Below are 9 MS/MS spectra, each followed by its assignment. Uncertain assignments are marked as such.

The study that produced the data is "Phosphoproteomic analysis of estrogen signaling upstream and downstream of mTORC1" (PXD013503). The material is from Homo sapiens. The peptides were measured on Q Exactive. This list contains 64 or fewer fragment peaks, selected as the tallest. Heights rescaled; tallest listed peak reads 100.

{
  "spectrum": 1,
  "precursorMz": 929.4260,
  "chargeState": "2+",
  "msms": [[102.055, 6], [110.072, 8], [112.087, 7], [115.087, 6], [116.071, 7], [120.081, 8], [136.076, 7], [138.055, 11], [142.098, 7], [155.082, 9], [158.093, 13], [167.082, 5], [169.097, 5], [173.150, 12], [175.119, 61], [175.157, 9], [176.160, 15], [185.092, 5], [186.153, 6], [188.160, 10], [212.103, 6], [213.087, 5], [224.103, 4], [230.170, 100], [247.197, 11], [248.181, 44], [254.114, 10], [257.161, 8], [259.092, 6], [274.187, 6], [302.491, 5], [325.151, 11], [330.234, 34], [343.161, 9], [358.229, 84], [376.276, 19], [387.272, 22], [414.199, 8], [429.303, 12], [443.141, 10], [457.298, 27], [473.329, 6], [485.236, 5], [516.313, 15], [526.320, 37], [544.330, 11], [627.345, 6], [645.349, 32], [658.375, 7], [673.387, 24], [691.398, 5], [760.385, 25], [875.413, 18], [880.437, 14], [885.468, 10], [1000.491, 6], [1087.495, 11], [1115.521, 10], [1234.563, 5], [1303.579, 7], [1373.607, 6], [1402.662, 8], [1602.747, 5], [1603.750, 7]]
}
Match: [TMT6plex]-QVS[Phospho]FPDDDEEIVR, very strong, 99%
Modifications: a TMT 6/10/11-plex tag on the N-terminus and phosphorylation on S3; Monoisotopic mass: 1856.8396 Da; Error: -1.2 ppm; Intensity explained: 66%; Order taken from the database: P5-D6, D8-E9
Fragment assignments:
  175.119 y(1)
  274.187 y(2)
  387.272 y(3)
  516.313 y(4)
  760.385 y(6)
  875.413 y(7)
  1087.495 y(9)
  1234.563 y(10)
  358.229 b(1)
  457.298 b(2)
  158.093 y(1)-NH3
  257.161 y(2)-NH3
  627.345 y(5)-H2O
  1303.579 y(11)-H3PO4
  1402.662 y(12)-H3PO4
  526.320 b(3)-H3PO4
  673.387 b(4)-H3PO4
  885.468 b(6)-H3PO4
  1000.491 b(7)-H3PO4
  1115.521 b(8)-H3PO4
  1373.607 b(10)-H3PO4
  330.234 a(1)
  429.303 a(2)
  880.437 precursor-H3PO4²⁺
  185.092 int(PD-CO)
  213.087 int(PD)
  259.092 int(EE)
  443.141 int(PDDD)
  102.055 E immonium
  112.087 R-NH3 immonium
  120.081 F immonium
  230.170 intact tag

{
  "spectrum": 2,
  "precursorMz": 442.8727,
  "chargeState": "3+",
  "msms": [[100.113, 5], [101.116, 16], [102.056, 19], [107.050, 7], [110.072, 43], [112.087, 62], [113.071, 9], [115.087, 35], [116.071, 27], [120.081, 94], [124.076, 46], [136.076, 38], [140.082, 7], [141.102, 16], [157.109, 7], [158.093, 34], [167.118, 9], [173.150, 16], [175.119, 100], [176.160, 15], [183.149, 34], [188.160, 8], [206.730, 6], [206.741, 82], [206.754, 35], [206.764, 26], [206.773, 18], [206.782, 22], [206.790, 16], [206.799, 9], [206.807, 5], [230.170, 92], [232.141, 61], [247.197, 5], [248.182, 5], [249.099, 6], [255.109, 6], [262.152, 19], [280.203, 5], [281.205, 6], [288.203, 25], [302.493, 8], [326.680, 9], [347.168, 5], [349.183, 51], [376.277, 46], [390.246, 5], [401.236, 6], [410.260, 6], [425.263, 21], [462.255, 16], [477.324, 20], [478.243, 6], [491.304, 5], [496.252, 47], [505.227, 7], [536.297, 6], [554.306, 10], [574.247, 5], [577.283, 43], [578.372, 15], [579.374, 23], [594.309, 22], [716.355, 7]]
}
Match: [TMT6plex]-YS[Phospho]DRFSSR, very strong, 99%
Modifications: a TMT 6/10/11-plex tag on the N-terminus and phosphorylation on S2; Monoisotopic mass: 1325.5968 Da; Error: -0.4 ppm; Intensity explained: 41%; Order taken from the database: Y1-D3
Fragment assignments:
  175.119 y(1)
  262.152 y(2)
  349.183 y(3)
  496.252 y(4)
  326.680 y(5)²⁺
  157.109 y(1)-H2O
  158.093 y(1)-NH3
  478.243 y(4)-H2O
  462.255 b(2)-H3PO4
  577.283 b(3)-H3PO4
  112.087 R-NH3 immonium
  120.081 F immonium
  136.076 Y immonium
  230.170 intact tag

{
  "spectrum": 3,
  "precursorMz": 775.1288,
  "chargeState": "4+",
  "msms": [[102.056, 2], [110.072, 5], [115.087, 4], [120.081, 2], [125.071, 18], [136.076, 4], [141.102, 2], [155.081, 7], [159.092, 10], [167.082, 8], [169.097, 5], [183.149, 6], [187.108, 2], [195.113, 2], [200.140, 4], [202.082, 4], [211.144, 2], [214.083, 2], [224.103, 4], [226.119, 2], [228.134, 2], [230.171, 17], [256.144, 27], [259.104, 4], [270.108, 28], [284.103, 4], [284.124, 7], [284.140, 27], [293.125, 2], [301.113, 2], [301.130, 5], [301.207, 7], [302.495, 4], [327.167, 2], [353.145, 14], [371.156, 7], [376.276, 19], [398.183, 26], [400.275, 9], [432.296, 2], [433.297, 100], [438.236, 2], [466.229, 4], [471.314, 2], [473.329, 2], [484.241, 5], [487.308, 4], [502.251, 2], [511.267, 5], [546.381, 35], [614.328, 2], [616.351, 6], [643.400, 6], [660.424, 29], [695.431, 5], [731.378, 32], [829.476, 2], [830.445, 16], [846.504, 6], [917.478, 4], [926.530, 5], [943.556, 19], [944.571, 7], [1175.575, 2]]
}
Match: unassigned

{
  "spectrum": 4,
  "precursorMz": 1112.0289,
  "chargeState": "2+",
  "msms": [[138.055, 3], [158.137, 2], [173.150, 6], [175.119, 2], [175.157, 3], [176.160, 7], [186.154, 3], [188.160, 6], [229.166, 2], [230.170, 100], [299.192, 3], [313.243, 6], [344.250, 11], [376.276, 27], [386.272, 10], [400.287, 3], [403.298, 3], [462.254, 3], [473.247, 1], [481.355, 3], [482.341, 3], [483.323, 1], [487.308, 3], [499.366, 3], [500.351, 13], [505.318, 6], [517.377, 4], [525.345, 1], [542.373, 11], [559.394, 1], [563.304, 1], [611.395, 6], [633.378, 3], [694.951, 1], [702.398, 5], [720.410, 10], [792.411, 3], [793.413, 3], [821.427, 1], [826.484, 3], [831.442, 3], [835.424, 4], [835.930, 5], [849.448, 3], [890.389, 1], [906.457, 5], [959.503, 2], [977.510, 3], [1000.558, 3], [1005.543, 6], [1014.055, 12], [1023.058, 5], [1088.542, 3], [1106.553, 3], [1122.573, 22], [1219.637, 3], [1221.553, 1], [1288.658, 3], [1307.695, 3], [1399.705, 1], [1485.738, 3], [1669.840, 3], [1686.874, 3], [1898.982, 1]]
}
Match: [TMT6plex]-RRS[Phospho]QS[Phospho]IEQESQEK[TMT6plex], very strong, 99%
Modifications: a TMT 6/10/11-plex tag on the N-terminus, phosphorylation on S3, phosphorylation on S5 and a TMT 6/10/11-plex tag on K13; Monoisotopic mass: 2222.0499 Da; Error: -3.0 ppm; Intensity explained: 54%; Order taken from the database: S3-S5
Fragment assignments:
  376.276 y(1)
  505.318 y(2)
  633.378 y(3)
  720.410 y(4)
  849.448 y(5)
  977.510 y(6)
  1106.553 y(7)
  1219.637 y(8)
  386.272 b(1)
  542.373 b(2)
  487.308 y(2)-H2O
  702.398 y(4)-H2O
  831.442 y(5)-H2O
  959.503 y(6)-H2O
  1088.542 y(7)-H2O
  1288.658 y(9)-H3PO4
  525.345 b(2)-NH3
  611.395 b(3)-H3PO4
  906.457 b(5)-H3PO4
  230.170 intact tag

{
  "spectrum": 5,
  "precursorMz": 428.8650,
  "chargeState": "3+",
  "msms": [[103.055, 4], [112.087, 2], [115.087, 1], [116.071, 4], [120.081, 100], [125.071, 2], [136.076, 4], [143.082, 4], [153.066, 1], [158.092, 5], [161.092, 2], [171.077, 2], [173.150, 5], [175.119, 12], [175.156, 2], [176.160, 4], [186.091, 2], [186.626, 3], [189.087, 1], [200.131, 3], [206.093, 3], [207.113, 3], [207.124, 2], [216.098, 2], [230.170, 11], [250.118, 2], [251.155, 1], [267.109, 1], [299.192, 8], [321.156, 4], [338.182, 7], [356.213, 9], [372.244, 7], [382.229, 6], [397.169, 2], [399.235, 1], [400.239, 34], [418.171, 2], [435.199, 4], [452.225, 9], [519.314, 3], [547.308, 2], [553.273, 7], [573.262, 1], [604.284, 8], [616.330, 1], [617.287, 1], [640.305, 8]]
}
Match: [TMT6plex]-S[Phospho]TFSTNYR, strong, 95%
Modifications: a TMT 6/10/11-plex tag on the N-terminus and phosphorylation on S1; Monoisotopic mass: 1283.5750 Da; Error: -1.4 ppm; Intensity explained: 71%; Order taken from the database: T2-F3
Fragment assignments:
  175.119 y(1)
  338.182 y(2)
  452.225 y(3)
  553.273 y(4)
  640.305 y(5)
  397.169 b(1)
  158.092 y(1)-NH3
  321.156 y(2)-NH3
  435.199 y(3)-NH3
  400.239 b(2)-H3PO4
  547.308 b(3)-H3PO4
  617.287 a(3)
  161.092 int(ST-CO)
  171.077 int(ST-H2O)
  189.087 int(ST)
  216.098 int(TN)
  112.087 R-NH3 immonium
  120.081 F immonium
  136.076 Y immonium
  230.170 intact tag

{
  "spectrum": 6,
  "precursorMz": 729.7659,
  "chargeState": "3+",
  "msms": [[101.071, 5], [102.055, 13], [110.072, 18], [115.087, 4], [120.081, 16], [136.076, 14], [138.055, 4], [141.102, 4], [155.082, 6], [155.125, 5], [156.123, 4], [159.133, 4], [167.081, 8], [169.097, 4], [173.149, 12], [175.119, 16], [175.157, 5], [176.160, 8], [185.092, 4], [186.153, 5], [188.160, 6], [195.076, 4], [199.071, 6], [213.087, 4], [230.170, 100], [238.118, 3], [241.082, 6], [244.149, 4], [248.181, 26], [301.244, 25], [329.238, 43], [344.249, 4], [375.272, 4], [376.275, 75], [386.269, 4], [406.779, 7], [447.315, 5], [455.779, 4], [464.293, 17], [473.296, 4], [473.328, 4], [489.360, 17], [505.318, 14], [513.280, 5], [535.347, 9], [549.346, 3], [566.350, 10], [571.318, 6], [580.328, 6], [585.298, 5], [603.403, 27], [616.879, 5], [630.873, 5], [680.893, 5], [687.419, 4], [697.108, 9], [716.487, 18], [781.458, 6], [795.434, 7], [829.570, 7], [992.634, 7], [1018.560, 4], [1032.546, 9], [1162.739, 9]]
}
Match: [TMT6plex]-RK[TMT6plex]S[Phospho]DGIYIINLK[TMT6plex], very strong, 99%
Modifications: a TMT 6/10/11-plex tag on the N-terminus, a TMT 6/10/11-plex tag on K2, phosphorylation on S3 and a TMT 6/10/11-plex tag on K12; Monoisotopic mass: 2186.2797 Da; Error: -1.7 ppm; Intensity explained: 46%; Order taken from the database: K2-D4, G5-I6
Fragment assignments:
  376.275 y(1)
  489.360 y(2)
  603.403 y(3)
  716.487 y(4)
  829.570 y(5)
  992.634 y(6)
  1162.739 y(8)
  386.269 b(1)
  513.280 b(4)²⁺
  406.779 b(3)-H3PO4²⁺
  464.293 b(4)-H3PO4²⁺
  549.346 b(6)-H3PO4²⁺
  630.873 b(7)-H3PO4²⁺
  687.419 b(8)-H3PO4²⁺
  697.108 precursor-H3PO4³⁺
  136.076 Y immonium
  230.170 intact tag

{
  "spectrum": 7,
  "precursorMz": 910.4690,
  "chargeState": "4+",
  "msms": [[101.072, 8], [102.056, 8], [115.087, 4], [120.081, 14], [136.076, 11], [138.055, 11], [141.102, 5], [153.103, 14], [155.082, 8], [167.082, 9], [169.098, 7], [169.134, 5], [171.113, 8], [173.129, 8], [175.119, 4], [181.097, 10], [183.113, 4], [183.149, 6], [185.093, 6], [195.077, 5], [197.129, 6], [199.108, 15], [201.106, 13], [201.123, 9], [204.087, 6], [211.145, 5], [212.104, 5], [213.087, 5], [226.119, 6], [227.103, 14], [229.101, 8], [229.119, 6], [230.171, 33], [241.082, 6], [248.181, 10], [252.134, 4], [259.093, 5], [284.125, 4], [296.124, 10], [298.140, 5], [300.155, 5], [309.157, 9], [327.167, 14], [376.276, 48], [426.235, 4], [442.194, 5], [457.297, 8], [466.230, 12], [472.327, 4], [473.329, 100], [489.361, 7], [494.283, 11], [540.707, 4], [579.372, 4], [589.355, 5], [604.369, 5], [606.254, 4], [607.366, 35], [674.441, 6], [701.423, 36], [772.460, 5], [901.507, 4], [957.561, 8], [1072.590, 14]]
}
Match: no peptide assigned

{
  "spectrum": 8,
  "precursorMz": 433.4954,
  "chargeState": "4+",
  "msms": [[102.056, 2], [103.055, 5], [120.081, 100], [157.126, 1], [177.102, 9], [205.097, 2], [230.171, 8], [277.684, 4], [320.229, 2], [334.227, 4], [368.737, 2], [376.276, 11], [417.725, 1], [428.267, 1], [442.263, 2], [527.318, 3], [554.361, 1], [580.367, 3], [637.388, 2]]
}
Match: [TMT6plex]-RVS[Phospho]LSEIGFGK[TMT6plex], strong, 95%
Modifications: a TMT 6/10/11-plex tag on the N-terminus, phosphorylation on S3 and a TMT 6/10/11-plex tag on K11; Monoisotopic mass: 1729.9534 Da; Error: -0.5 ppm; Intensity explained: 93%; Order taken from the database: R1-I7, F9-G10
Fragment assignments:
  376.276 y(1)
  580.367 y(3)
  637.388 y(4)
  554.361 b(3)-H3PO4
  277.684 b(3)-H3PO4²⁺
  334.227 b(4)-H3PO4²⁺
  417.725 b(5)-H2O²⁺
  442.263 b(6)-H3PO4²⁺
  527.318 b(8)-H3PO4²⁺
  177.102 int(GF-CO)
  205.097 int(GF)
  102.056 E immonium
  120.081 F immonium
  230.171 intact tag

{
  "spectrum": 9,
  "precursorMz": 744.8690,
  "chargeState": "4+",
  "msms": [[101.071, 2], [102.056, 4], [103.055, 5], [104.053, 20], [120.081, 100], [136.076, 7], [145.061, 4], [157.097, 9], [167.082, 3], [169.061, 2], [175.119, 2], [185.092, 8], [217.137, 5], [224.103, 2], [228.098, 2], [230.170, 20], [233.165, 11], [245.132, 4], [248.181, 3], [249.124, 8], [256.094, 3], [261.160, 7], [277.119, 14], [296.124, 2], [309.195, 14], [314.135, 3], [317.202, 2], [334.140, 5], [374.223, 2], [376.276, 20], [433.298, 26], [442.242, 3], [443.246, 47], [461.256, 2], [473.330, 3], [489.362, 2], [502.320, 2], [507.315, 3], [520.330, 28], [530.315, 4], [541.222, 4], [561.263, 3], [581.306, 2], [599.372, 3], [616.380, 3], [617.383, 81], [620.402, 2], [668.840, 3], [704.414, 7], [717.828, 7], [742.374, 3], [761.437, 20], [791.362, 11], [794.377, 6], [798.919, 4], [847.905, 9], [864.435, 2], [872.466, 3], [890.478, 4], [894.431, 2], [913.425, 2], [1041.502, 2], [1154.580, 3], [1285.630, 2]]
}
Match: [TMT6plex]-SGS[Phospho]PRPTEPTDFLMLFEGSPSGK[TMT6plex] picked at isotope +1, very strong, 99%
Modifications: a TMT 6/10/11-plex tag on the N-terminus, phosphorylation on S3 and a TMT 6/10/11-plex tag on K23; Monoisotopic mass: 2974.4553 Da; Intensity explained: 90%; Order taken from the database: P4-R5, P6-E8, P9-D11, L15-F16
Fragment assignments:
  376.276 y(1)
  433.298 y(2)
  520.330 y(3)
  617.383 y(4)
  309.195 y(4)²⁺
  704.414 y(5)
  761.437 y(6)
  890.478 y(7)
  317.202 b(1)
  374.223 b(2)
  541.222 b(3)
  794.377 b(5)
  561.263 b(8)²⁺
  717.828 b(11)²⁺
  791.362 b(12)²⁺
  847.905 b(13)²⁺
  913.425 b(14)²⁺
  502.320 y(3)-H2O
  599.372 y(4)-H2O
  872.466 y(7)-H2O
  443.246 b(3)-H3PO4
  668.840 b(11)-H3PO4²⁺
  742.374 b(12)-H3PO4²⁺
  798.919 b(13)-H3PO4²⁺
  864.435 b(14)-H3PO4²⁺
  145.061 int(GS)
  157.097 int(SP-CO)
  167.082 int(SP-H2O)
  185.092 int(SP)
  217.137 int(LM-CO)
  233.165 int(FL-CO)
  245.132 int(LM)
  249.124 int(FE-CO)
  261.160 int(FL)
  277.119 int(FE)
  296.124 int(PTD-H2O)
  314.135 int(PTD)
  334.140 int(FEG)
  581.306 int(PRPTE)
  102.056 E immonium
  104.053 M immonium
  120.081 F immonium
  230.170 intact tag